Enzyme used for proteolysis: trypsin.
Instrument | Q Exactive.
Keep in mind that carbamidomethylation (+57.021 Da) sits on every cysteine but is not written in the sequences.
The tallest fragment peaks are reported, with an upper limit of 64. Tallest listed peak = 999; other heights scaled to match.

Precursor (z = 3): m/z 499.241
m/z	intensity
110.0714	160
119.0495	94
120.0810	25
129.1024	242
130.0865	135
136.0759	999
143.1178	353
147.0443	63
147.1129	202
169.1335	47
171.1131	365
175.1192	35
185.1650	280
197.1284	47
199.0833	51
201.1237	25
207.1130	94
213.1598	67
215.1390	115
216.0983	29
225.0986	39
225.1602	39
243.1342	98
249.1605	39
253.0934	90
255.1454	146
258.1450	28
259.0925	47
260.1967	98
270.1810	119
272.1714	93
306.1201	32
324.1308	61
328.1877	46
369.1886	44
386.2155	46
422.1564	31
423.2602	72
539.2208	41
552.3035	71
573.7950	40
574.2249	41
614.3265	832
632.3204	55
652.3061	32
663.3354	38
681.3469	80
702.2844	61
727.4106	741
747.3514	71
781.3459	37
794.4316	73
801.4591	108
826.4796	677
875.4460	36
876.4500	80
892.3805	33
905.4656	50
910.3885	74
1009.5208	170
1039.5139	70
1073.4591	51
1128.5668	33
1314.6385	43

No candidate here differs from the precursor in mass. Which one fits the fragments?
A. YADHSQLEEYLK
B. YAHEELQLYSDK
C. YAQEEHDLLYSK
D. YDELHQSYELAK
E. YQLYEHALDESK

Choose A, YADHSQLEEYLK. Looking at matched b and y ions, we get 11 for A, 1 for B, 2 for C, 1 for D and 1 for E.

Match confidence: high, 99%
Interpreted peaks:
ion	m/z
Imm-Y	136.0759
y1-H2O	129.1024
y1	147.1129
y8	1009.5208
Imm-H	110.0714
y1-NH3	130.0865
y2	260.1967
a2	207.1130
y5	681.3469
y6	794.4316
y3	423.2602
y4	552.3035
int ADH	324.1308
b6	702.2844
b9	1073.4591
y7-NH3	905.4656
y11-H2O	1314.6385
b5	574.2249
y9++	573.7950
y5-H2O	663.3354
y9-H2O	1128.5668
int EEY	422.1564
Likely also present: AVVIDINPR (2+), giving b2 171.1131, y1 175.1192, b3 270.1810, y2 272.1714, y3 386.2155, y5 614.3265, y6 727.4106, y7 826.4796